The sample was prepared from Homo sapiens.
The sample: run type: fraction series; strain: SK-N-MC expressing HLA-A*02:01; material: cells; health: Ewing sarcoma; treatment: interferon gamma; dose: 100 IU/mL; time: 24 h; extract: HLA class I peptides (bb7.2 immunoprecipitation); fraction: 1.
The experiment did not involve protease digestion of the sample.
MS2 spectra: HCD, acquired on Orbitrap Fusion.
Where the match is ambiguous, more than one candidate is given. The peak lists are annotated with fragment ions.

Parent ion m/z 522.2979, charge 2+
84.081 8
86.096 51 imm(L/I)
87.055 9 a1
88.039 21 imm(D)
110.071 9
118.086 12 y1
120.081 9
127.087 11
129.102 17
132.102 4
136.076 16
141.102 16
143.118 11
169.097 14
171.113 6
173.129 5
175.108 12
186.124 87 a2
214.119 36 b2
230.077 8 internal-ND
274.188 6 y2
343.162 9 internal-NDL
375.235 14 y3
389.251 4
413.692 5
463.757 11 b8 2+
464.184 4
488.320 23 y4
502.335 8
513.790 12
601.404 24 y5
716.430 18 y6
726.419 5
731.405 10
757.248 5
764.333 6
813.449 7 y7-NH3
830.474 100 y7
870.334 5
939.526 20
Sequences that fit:
* NVNDLLTRV 99%
Modified residues: none
Calculated monoisotopic mass: 1042.5771 Da
Intensity explained: 66%
Bonds covered: 7 of 8
Species: Homo sapiens
Observed mass: 1042.581 Da
Stretches of unproven order: N1-V2